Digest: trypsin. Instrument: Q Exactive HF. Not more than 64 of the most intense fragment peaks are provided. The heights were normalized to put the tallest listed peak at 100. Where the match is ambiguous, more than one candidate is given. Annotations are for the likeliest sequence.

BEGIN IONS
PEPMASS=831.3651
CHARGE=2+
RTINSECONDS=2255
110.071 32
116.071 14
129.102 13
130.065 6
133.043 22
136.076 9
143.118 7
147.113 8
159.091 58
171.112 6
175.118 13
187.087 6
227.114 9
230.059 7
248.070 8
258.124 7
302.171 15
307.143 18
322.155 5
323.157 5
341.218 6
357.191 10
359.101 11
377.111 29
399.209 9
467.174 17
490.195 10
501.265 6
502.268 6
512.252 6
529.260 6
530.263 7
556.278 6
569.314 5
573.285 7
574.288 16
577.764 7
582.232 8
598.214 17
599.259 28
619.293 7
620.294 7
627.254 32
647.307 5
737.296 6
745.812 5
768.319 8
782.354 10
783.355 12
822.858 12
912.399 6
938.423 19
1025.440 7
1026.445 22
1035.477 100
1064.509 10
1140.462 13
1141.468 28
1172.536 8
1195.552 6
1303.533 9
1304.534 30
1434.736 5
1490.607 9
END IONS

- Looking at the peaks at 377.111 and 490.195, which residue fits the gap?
  With a residue mass of 113.084, leucine or isoleucine (L/I) matches the gap of 113.084.

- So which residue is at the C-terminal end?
  Lysine, symbol K.

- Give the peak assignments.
  147.113	y_1
307.143	y_2
467.174	y_3
598.214	y_4
768.319	y_6
938.423	y_8
1035.477	y_9
1172.536	y_10
248.070	b_2
377.111	b_3
490.195	b_4
627.254	b_5
1064.509	b_10
1195.552	b_11
129.102	y_1-H2O
230.059	b_2-H2O
359.101	b_3-H2O
133.043	a_1
599.259	a_5
822.858	prec-NH3^2
143.118	int GL-CO
171.112	int GL
341.218	int GLGL
569.314	int PGLGLM
110.071	H immonium

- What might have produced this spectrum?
  1. C(cam)SELHPGLGLMC(cam)C(cam)K (99%)

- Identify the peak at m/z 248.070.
  The ion b_2 accounts for m/z 248.070: the first 2 residues (CS), charge 1+.

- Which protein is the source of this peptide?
  Uncharacterized protein LOC116308182 (LOC116308182, A0A6P8J442, Actinia tenebrosa), residues 495 to 508.

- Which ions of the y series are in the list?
  y1, y2, y3, y4, y6, y8, y9 and y10.

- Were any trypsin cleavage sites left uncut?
  None present.